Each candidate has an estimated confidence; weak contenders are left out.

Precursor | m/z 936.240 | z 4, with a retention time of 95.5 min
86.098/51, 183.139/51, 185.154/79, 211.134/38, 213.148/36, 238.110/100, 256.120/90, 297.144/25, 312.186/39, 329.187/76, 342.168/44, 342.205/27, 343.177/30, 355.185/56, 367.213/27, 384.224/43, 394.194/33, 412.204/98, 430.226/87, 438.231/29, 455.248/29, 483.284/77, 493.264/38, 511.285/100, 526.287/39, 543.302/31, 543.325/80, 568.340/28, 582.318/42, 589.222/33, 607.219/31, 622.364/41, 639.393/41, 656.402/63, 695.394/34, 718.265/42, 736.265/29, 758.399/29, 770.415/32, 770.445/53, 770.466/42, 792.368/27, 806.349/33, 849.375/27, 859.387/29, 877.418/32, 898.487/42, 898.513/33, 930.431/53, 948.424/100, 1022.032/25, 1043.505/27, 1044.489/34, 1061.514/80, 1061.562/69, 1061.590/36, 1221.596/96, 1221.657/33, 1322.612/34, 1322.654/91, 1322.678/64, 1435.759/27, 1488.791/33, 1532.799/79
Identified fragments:
m/z 511.29: int PSAVGV
m/z 948.42: b9+
m/z 1221.60: y10+
m/z 1322.65: y11+
m/z 543.33: y5+
m/z 1061.51: b10+
m/z 1532.80: y13+
m/z 329.19: y3+
m/z 1061.56: y9+
m/z 656.40: y6+
m/z 770.45: y7+
m/z 930.43: b9-H2O+
m/z 86.10: imm. L/I
m/z 639.39: y6-NH3+
m/z 526.29: y5-NH3+
m/z 806.35: b7+
m/z 898.51: y8+
m/z 859.39: b8-H2O+
m/z 758.40: y13-NH3++
m/z 1435.76: y12+
m/z 342.21: b3+
m/z 1043.51: b10-H2O+
m/z 1022.03: y19++
Candidates, best first:
- LVESFDDAAILNNLLAPSAVGVPITC(+57.02)YQNIITGPR [90%]
Modified residues: carbamidomethylation on C26
Formula: C167H269N43O52S
Calculated monoisotopic mass: 3740.9447 Da
Share of listed intensity explained: 42%
Measured neutral mass: 3740.931 Da
Stretches of unproven order: L1-E3, S4-D7, L11-A16, P17-V22, I31-T32, G33-R35

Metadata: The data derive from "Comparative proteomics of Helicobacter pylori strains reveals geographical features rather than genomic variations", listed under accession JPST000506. Peptides were produced with trypsin as the protease.